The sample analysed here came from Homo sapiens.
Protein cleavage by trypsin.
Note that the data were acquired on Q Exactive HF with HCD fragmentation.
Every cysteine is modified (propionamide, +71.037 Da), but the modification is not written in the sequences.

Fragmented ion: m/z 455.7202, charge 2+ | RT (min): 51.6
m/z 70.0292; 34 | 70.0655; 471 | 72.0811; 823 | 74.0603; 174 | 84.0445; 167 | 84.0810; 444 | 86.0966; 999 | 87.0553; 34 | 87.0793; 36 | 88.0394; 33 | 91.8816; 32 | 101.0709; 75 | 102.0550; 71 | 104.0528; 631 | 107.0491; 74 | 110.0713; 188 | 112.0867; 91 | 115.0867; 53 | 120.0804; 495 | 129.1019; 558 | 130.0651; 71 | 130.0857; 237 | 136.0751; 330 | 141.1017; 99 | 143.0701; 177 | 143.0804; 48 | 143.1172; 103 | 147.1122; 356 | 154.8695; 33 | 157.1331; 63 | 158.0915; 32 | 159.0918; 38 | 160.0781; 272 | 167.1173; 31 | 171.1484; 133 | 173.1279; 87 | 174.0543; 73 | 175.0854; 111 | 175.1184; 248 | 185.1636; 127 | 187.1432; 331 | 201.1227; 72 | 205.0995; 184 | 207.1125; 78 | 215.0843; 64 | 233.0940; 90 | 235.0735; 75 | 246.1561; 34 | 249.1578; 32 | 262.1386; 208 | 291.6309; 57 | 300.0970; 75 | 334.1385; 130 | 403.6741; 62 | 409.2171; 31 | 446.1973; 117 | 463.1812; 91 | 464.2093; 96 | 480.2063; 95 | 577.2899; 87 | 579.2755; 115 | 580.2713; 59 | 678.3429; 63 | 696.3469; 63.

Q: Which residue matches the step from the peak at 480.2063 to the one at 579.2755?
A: The gap comes to 99.0692. The residue that fits is valine (V), residue mass 99.0684.

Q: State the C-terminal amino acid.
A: The residue is lysine (K).

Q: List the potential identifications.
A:
* MTVVW(+31.99)DK, probability 90%

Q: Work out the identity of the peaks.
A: 72.0811 [imm. V], 74.0603 [imm. T], 84.0810 [imm. K-NH3], 88.0394 [imm. D], 104.0528 [imm. M], 129.1019 [y1-H2O], 130.0857 [y1-NH3], 147.1122 [y1], 159.0918 [imm. W], 205.0995 [a2], 215.0843 [b2-H2O], 233.0940 [b2], 262.1386 [y2], 463.1812 [y3-NH3], 480.2063 [y3], 579.2755 [y4], 678.3429 [y5]

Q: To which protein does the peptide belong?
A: Dihydropyrimidinase-related protein 1 (CRMP1, Q14194), residues 362 to 368.